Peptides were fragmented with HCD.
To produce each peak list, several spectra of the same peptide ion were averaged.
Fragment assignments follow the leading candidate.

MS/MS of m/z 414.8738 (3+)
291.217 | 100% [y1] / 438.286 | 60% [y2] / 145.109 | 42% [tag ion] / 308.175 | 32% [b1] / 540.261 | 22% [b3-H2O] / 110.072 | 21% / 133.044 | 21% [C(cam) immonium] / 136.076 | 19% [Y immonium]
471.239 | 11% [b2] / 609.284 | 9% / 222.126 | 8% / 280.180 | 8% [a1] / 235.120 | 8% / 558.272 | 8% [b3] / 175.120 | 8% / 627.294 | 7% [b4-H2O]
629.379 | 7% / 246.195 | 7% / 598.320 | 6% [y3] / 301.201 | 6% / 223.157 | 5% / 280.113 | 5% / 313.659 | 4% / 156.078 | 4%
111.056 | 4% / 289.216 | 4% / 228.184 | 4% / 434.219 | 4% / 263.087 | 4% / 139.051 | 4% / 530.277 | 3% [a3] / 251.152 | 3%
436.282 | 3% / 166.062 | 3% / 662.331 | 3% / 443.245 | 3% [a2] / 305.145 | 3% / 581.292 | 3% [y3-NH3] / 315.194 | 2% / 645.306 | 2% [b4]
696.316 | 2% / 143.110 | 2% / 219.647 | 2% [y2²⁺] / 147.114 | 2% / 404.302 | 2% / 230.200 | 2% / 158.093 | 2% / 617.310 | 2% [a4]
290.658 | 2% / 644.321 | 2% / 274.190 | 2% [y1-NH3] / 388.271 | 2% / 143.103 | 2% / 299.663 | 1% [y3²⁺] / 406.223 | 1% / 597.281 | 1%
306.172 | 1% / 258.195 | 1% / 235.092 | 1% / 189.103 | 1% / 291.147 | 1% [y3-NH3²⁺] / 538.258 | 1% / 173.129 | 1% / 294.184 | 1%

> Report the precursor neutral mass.
Taking the proton mass 1.00728 off the m/z and then multiplying by 3 gives 1241.600 Da.

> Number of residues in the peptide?
The peptide is 7 residues long.

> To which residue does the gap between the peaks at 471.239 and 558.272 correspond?
The gap equals 87.033 and corresponds to serine (S), which has a residue mass of 87.032.

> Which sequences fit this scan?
{"(itraq4)-YYSSC(cam)FK(itraq4)": "confident, 99%"}

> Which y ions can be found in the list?
y1, y2 and y3.

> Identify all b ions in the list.
b1, b2, b3 and b4.

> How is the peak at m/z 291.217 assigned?
At m/z 291.217: y1, corresponding to the last residue (K), charge 1+.